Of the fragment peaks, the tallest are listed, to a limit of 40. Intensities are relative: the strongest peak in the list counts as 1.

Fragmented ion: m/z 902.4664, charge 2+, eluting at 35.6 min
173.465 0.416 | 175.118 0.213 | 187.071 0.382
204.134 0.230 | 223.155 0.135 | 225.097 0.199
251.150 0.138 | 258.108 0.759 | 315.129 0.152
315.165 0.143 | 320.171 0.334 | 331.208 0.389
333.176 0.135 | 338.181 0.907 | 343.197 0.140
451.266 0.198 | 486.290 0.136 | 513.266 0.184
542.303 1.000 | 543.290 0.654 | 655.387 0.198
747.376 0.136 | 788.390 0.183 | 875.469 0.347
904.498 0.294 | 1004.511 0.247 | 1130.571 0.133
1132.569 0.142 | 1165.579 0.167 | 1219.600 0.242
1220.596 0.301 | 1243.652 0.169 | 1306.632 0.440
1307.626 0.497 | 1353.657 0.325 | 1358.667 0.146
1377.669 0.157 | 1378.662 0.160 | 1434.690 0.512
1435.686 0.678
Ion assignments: y2 (204.134); y3-H2O (315.165); b3-H2O (320.171); y3 (333.176); b3 (338.181); b4 (451.266); y12 (1165.579); y14 (1353.657); b14 (1358.667)
Best candidate: ISHISTGGGASLNYLEGK
Conf.: 90%
Runners-up: nothing close
Mods: none | Chemical formula: C78H126N22O27 | Monoisotopic mass: 1802.9163 Da | Precursor mass error: +1.1 ppm | Matched intensity: 21% | Cleavages seen: 6 of 17 | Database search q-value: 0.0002 | Precursor neutral mass: 1802.918 Da | Residues the ladder does not order: I1-H3, S5-T6, G7-Y14, G17-K18

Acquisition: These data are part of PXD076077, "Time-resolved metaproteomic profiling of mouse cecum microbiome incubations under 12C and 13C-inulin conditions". Enzymatic digestion was performed using trypsin. MS/MS on Orbitrap Fusion, fragmentation by HCD.